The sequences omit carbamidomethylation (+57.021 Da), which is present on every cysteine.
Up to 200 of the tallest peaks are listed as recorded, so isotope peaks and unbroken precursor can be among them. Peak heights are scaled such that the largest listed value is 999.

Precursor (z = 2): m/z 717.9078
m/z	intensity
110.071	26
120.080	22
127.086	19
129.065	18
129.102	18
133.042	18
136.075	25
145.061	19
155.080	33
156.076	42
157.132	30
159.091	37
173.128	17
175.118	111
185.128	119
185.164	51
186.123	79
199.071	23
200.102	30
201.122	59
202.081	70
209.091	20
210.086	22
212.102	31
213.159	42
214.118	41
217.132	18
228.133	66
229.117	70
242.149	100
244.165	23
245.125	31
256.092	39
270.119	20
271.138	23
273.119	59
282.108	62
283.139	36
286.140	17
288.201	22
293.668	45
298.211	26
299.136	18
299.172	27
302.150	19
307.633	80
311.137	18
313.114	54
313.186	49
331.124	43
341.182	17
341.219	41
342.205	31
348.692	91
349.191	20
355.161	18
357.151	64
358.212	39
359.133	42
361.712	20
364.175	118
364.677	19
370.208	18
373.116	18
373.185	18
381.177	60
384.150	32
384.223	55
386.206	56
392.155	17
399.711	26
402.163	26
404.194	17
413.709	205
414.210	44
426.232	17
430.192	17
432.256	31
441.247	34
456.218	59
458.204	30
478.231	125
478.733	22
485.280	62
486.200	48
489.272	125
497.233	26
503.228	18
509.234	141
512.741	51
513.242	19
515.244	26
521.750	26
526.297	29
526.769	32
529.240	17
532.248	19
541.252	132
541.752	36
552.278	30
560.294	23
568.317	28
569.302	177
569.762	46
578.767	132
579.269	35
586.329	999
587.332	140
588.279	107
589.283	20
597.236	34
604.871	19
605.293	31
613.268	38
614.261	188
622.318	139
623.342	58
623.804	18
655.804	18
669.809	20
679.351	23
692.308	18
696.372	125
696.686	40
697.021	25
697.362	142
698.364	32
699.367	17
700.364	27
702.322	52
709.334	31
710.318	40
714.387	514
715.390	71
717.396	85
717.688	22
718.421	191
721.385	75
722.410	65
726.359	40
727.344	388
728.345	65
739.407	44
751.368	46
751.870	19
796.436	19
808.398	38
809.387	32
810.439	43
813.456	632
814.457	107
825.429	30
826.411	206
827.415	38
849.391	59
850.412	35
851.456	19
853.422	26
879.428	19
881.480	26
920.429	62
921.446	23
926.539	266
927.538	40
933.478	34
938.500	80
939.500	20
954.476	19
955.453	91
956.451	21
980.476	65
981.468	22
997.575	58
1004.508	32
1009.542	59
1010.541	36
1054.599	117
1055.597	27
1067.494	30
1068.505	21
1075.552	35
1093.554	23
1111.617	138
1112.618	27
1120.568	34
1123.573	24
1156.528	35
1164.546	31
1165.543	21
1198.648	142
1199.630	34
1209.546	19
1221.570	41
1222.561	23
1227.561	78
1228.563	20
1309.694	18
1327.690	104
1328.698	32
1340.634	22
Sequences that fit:
1. IAIQAGAAGIIVSNH [90%]
PTMs: none; Calculated mass: 1433.7991 Da; Explained intensity: 8%; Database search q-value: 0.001; Measured neutral mass: 1433.801 Da; Specificity: one end was not made by the enzyme
Peak assignments: imm. H = 110.071, y_1+ = 156.076, a_2+ = 157.132, b_2+ = 185.128, y_2+ = 270.119, b_3+ = 298.211, y_3+ = 357.151, y_7++ = 370.208, y_9++ = 441.247, y_4+ = 456.218, y_5-NH3+ = 552.278, y_12-H2O++ = 560.294, y_5+ = 569.302, y_7+ = 739.407, y_8+ = 810.439, y_9+ = 881.480, y_10+ = 938.500, y_10+ isotope = 939.500, y_11+ = 1009.542, y_11+ isotope = 1010.541, y_12-NH3+ = 1120.568

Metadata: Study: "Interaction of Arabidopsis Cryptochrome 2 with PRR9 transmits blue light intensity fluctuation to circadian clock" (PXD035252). The analysed material came from Arabidopsis thaliana. Conditions of this sample: genotype: PRR9:PRR9-GFP transgenic; material: seedlings; treatment: blue light 40 µmol m-2 s-1; time: 5 h blue light from ZT0 (ZT5); medium: MS medium with 3% sucrose; extract: GFP-Trap immunoprecipitation of PRR9-GFP, on-bead trypsin digest. Proteins were cut into peptides with trypsin. Setup: Orbitrap Fusion Lumos, HCD.